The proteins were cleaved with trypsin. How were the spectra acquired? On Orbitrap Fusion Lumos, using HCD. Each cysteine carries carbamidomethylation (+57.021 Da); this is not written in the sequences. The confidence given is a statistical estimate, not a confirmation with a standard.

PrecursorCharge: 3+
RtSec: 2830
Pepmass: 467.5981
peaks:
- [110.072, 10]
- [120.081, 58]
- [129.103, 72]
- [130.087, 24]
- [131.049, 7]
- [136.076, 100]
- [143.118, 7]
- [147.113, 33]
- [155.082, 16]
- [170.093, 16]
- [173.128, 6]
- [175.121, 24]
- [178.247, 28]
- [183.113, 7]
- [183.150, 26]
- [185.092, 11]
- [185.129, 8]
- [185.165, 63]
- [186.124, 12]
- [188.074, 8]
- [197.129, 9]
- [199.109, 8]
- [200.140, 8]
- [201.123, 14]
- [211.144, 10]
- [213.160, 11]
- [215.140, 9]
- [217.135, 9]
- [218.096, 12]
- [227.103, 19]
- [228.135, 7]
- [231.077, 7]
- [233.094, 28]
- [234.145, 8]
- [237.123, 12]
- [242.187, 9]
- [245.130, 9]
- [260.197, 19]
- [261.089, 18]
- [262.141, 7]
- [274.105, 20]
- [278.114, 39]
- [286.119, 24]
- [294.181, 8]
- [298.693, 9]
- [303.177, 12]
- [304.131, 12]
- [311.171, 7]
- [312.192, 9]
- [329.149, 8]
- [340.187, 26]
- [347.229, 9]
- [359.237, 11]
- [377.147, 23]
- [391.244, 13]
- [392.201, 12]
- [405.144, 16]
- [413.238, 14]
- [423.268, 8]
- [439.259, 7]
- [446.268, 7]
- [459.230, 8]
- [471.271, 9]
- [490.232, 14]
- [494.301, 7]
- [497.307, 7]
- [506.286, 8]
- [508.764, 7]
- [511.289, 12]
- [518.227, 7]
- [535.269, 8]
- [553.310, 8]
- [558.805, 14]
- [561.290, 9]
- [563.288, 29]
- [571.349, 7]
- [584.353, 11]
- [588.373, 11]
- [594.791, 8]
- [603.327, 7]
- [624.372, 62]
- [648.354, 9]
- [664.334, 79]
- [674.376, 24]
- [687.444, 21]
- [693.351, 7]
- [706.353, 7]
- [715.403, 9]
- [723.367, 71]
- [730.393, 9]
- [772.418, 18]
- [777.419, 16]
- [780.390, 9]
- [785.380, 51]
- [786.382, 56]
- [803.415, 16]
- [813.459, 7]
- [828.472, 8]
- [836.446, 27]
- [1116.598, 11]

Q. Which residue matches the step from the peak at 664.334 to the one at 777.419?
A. The distance between the peaks is 113.085, which fits the residue mass of leucine or isoleucine (L/I), 113.084.

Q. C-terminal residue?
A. The residue is lysine (K).

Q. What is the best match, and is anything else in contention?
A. VGKPELITGDMIK, probability 99%

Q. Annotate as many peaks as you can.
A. 147.113 is y1, 260.197 is y2, 563.288 is y5, 664.334 is y6, 777.419 is y7, 1116.598 is y10, 558.805 is y10++, 511.289 is b5, 624.372 is b6, 130.087 is y1-NH3, 242.187 is y2-H2O, 183.113 is b4-NH3++, 439.259 is b9-H2O++, 129.103 is a2, 274.105 is int. TGD, 340.187 is int. PEL, 405.144 is int. TGDM

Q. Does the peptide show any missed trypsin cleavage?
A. No, none.

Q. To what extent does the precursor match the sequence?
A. The calculated m/z equals 467.5988; accordingly, the error equals -1.4 ppm.

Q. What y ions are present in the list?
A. y1, y2, y5, y6, y7 and y10.

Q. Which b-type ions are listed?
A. b5 and b6.